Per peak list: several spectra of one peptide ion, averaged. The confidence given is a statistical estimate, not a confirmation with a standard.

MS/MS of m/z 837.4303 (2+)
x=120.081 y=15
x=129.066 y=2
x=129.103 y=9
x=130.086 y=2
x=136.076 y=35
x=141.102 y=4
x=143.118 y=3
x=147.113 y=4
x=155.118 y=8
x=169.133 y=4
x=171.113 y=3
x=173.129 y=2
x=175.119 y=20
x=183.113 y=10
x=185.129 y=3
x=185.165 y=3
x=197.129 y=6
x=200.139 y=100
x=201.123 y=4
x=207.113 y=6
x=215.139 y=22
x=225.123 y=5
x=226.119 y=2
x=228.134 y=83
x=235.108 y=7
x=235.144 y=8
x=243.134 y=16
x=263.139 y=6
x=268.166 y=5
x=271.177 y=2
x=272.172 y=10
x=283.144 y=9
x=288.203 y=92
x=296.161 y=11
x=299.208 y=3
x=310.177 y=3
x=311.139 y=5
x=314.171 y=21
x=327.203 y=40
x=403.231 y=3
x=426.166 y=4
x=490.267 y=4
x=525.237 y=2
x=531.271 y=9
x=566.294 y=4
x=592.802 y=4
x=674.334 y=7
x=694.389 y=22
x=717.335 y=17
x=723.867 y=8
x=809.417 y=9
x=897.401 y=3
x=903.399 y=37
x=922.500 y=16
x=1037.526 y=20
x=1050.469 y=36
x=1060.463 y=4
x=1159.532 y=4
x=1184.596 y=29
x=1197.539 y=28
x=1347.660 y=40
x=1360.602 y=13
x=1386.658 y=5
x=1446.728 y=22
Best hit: NIVYFDLDKYDIR
Assignment confidence: secure, 99%
Lower-ranked matches: none
PTMs: none
Chemical formula: C78H116N18O23
Theoretical neutral mass: 1672.8461 Da
Matched intensity: 66%
Cleavages seen: 11 of 12
From protein: Peptidoglycan-associated lipoprotein (pal, P0A912)
Species: Escherichia coli
Order taken from the database: N1-I2
Matched peaks:
mz,ion
175.12,y1
288.20,y2
403.23,y3
566.29,y4
694.39,y5
809.42,y6
922.50,y7
1037.53,y8
1184.60,y9
592.80,y9++
1347.66,y10
674.33,y10++
1446.73,y11
723.87,y11++
228.13,b2
327.20,b3
490.27,b4
1386.66,b11
271.18,y2-NH3
310.18,b3-NH3
200.14,a2
299.21,a3
235.14,int VY-CO
263.14,int VY
283.14,int YF-CO
311.14,int YF
426.17,int YFD
525.24,int VYFD
120.08,F immonium
136.08,Y immonium

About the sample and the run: The sample derives from Escherichia coli. How were the ions fragmented? By HCD.